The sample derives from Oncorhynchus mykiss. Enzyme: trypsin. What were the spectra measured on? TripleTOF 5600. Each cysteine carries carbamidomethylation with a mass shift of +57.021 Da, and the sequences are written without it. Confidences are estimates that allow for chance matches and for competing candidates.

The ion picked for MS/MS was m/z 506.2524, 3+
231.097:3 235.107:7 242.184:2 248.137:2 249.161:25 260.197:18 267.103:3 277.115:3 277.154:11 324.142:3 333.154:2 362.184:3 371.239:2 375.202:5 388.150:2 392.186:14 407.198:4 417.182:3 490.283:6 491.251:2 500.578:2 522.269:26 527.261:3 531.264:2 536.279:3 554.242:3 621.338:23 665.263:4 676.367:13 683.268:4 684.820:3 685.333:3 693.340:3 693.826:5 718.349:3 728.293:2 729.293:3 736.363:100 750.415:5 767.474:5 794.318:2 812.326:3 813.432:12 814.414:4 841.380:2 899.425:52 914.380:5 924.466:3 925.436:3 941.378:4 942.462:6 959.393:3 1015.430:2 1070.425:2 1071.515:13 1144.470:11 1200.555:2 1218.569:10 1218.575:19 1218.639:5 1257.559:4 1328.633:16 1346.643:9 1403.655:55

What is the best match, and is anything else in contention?
1. LGQFEEHWTELK, probability 99%

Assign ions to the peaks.
- y2-H2O, 242.18
- y2, 260.20
- int. GQF, 333.15
- y4, 490.28
- parent-NH3³⁺, 500.58
- y8-H2O²⁺, 527.26
- y5, 676.37
- y11-H2O²⁺, 693.34
- y11-NH3²⁺, 693.83
- y6, 813.43
- b7, 841.38
- y7-H2O, 924.47
- y7-NH3, 925.44
- y7, 942.46
- y8, 1071.52
- y9-H2O, 1200.56
- y9, 1218.58
- b10, 1257.56
- y10-H2O, 1328.63
- y10, 1346.64
- y11, 1403.66

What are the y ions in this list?
y2, y4, y5, y6, y7, y8, y9, y10 and y11.